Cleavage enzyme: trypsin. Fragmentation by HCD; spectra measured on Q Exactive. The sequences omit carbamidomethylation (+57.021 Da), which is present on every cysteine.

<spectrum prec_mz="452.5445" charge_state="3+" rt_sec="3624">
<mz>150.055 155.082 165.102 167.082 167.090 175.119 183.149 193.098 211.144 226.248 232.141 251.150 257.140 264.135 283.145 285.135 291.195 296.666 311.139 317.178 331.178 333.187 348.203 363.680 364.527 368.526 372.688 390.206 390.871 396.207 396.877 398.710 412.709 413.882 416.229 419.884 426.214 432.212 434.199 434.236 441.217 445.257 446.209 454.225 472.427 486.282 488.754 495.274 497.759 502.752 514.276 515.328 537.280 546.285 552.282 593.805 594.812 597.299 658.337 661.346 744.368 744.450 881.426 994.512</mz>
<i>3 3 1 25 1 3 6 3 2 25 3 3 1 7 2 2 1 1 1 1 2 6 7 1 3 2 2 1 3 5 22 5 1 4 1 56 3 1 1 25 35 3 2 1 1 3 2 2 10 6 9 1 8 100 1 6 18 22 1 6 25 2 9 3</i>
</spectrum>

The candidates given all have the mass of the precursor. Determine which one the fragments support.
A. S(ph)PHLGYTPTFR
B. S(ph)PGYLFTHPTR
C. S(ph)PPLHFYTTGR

It's C: S(ph)PPLHFYTTGR. A count of matched b and y ions gives 3 for A, 3 for B and 13 for C.

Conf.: 99%
Annotation:
  167.082 b(2)-H3PO4
  175.119 y(1)
  183.149 int PL-CO
  211.144 int PL
  232.141 y(2)
  251.150 int LH
  257.140 int HF-CO
  264.135 b(3)-H3PO4
  283.145 int FY-CO
  285.135 int HF
  311.139 int FY
  331.178 b(6)-H3PO4++
  333.187 y(3)
  348.203 int PLH
  363.680 y(6)-H2O++
  364.527 y(9)+++
  372.688 y(6)++
  396.877 y(10)+++
  412.709 b(7)-H3PO4++
  416.229 y(4)-H2O
  419.884 prec-H3PO4+++
  432.212 y(7)-H2O++
  434.236 y(4)
  441.217 y(7)++
  445.257 int PPLH
  488.754 y(8)-H2O++
  495.274 int PLHF
  497.759 y(8)++
  514.276 b(5)-H3PO4
  537.280 y(9)-H2O++
  546.285 y(9)++
  594.812 y(10)++
  597.299 y(5)
  658.337 int PLHFY
  661.346 b(6)-H3PO4
  744.368 y(6)
  881.426 y(7)
  994.512 y(8)